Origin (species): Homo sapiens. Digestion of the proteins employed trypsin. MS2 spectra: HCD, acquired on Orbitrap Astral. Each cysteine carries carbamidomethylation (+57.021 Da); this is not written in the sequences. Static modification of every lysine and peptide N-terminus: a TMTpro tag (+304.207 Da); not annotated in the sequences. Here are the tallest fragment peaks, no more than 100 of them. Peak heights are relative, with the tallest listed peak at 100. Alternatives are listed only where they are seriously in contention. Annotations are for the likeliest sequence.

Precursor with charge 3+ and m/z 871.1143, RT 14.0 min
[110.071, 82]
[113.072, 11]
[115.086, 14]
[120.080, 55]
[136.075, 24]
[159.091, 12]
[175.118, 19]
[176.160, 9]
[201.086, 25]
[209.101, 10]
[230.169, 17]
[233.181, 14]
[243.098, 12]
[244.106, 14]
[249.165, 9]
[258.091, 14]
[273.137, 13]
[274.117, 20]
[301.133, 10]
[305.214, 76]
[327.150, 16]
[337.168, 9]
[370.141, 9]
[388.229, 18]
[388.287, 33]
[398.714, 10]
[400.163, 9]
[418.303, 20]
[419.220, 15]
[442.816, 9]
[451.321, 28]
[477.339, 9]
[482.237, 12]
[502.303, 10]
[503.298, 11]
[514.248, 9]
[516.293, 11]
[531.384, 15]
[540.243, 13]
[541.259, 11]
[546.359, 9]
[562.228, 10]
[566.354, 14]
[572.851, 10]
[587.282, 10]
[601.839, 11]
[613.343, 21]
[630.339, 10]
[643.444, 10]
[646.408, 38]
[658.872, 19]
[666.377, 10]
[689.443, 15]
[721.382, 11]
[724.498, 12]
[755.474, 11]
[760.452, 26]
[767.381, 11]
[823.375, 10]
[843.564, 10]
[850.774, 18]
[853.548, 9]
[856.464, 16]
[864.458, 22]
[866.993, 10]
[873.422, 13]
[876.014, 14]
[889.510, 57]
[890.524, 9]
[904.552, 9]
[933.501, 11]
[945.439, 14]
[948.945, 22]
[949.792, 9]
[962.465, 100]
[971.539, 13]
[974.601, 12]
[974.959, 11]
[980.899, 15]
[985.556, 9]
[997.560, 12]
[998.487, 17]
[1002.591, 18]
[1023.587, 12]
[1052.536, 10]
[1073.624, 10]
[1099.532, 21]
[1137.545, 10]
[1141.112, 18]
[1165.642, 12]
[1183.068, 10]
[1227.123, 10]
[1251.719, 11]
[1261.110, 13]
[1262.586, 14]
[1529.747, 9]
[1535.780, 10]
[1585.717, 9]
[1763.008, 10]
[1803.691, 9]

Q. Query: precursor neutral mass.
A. It comes to 2610.321 Da, via (m/z − 1.00728) × 3.

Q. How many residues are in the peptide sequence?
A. The peptide has 19 residues.

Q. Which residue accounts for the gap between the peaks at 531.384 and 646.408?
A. The match is aspartate (D): gap 115.024, residue mass 115.027.

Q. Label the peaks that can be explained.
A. 175.12 y1 +R | 388.23 y3 +NV | 962.47 y8 | 1099.53 y9 +H | 1262.59 y10 +Y | 418.30 b1 +L | 531.38 b2 +I | 646.41 b3 +D | 889.51 b5 +WG | 1002.59 b6 +L | 1073.62 b7 +A | 945.44 y8-NH3 | 541.26 y9-H2O 2+ | 974.96 y16-NH3 2+ | 974.60 a6 | 110.07 imm. H | 120.08 imm. F | 136.08 imm. Y | 159.09 imm. W | 305.21 tag ion

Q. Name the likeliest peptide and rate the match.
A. {"LIDWGLAEFYHPGQEYNVR": 0.99}

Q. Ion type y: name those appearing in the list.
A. y1, y3, y8, y9 and y10.

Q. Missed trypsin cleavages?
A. No missed sites.

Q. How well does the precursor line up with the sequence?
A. With a calculated m/z of 871.1137, the error comes to +0.7 ppm.